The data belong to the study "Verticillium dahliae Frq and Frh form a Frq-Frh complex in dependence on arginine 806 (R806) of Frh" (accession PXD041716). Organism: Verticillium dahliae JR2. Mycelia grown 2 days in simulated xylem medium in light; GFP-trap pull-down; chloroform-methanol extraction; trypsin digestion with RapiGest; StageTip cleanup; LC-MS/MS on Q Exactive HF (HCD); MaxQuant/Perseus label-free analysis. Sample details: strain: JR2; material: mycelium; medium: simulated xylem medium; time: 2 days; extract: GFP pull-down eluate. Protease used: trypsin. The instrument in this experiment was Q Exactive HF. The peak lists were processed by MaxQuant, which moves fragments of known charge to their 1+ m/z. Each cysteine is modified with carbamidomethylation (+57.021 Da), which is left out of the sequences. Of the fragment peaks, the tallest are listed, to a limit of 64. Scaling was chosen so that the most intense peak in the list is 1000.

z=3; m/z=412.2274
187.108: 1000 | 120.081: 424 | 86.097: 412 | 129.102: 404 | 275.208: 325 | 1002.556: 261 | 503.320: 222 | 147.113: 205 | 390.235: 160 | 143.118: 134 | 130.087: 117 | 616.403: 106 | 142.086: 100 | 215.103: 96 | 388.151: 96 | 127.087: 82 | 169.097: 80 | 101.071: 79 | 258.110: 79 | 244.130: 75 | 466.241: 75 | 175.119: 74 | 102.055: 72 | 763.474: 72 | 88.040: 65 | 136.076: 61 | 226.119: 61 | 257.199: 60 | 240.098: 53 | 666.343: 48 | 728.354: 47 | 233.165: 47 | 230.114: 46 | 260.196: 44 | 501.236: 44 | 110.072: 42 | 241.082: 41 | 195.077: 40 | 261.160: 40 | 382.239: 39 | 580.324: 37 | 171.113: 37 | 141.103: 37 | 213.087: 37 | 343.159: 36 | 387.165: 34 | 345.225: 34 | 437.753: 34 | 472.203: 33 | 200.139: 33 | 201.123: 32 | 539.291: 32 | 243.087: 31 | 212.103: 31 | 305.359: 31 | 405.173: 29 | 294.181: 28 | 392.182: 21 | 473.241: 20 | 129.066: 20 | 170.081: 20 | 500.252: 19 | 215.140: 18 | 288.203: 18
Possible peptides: {"DVQEFLIDKK": "firm, 99%"}
Modifications: none | Error: -0.1 ppm | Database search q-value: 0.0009 | From protein: SUI1 domain-containing protein (BJF96_g8714, A0A2J8BT41) | Protein's organism: Verticillium dahliae
Fragment assignments:
86.097,imm L/I
88.040,a1
101.071,imm Q
102.055,imm E
120.081,imm F
129.102,y1-H2O
130.087,y1-NH3
147.113,y1
187.108,a2
215.103,b2
230.114,int QE-CO
233.165,int FL-CO
240.098,int QE-H2O
244.130,int DK
257.199,y2-H2O
258.110,int QE
261.160,int FL
275.208,y2
343.159,b3
382.239,y6²⁺
390.235,y3
437.753,y7-H2O²⁺
472.203,b4
503.320,y4
616.403,y5
763.474,y6
1002.556,y8-H2O